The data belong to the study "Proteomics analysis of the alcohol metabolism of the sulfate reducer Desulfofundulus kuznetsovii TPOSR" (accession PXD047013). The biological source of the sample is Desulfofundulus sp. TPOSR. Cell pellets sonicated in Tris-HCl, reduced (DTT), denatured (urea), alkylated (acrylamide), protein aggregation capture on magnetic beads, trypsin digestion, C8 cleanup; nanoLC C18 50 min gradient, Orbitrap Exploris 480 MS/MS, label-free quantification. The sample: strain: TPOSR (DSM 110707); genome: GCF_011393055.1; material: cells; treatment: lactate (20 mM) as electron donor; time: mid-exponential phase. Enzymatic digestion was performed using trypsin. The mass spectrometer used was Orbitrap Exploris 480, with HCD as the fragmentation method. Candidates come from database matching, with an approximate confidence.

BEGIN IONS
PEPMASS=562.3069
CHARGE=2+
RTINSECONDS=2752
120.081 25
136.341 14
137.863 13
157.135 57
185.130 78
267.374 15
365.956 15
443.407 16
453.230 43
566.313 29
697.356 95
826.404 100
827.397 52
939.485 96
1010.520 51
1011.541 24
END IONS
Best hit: LALEMLFMR
Posterior probability: 0.99
Elemental formula: C51H86N12O12S2; Calculated monoisotopic mass: 1122.5930 Da; Precursor mass error: +5.6 ppm; Neutral mass: 1122.599 Da
Ions assigned:
m/z 453.230: y3
m/z 566.313: y4
m/z 697.356: y5
m/z 826.404: y6
m/z 939.485: y7
m/z 1010.520: y8
m/z 185.130: b2
m/z 157.135: a2
m/z 120.081: imm(F)